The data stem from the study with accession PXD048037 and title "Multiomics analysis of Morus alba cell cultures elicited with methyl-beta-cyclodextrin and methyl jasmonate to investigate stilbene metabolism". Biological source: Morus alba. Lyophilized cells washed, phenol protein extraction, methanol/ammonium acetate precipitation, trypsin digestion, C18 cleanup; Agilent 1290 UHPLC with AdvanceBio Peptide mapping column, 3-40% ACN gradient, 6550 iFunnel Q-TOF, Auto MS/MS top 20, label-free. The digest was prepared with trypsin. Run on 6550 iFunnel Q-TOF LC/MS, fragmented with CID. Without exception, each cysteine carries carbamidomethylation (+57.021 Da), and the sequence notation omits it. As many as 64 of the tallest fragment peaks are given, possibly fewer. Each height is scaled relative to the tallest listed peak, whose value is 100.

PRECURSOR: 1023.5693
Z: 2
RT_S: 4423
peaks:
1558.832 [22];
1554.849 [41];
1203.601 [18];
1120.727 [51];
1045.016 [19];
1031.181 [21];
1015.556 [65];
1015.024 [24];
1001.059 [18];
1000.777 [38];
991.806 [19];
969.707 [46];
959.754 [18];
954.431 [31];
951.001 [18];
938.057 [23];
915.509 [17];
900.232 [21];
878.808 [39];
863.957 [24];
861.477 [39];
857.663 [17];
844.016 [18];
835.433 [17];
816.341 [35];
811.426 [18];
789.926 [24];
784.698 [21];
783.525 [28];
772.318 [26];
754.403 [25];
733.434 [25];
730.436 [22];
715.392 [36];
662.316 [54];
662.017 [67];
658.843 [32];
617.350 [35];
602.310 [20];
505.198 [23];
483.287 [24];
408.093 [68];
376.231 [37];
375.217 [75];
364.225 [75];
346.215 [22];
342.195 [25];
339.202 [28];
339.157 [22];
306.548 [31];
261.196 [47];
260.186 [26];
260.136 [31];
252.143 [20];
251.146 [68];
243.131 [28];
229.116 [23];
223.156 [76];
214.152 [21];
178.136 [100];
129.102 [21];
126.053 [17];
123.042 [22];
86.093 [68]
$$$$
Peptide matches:
1. HILQQLQNNNIIELDLK | almost certain, 99%
Mods: none
Formula: C90H152N26O28
Monoisotopic mass: 2045.1269 Da
Mass error: -1.4 ppm
From protein: 40S ribosomal protein S19-1 (L484_021008, W9QIN8)
Residues: 103-119
Labelled peaks: 86.093: imm. L/I, 129.102: y1-H2O, 223.156: a2, 251.146: b2, 346.215: b3-H2O, 364.225: b3, 375.217: y3, 483.287: int(ILQQ), 602.310: b10^2, 617.350: y5, 658.843: b11^2, 715.392: b12^2, 730.436: y6, 733.434: b6, 861.477: b7, 1203.601: b10, 1554.849: y13, 1558.832: b13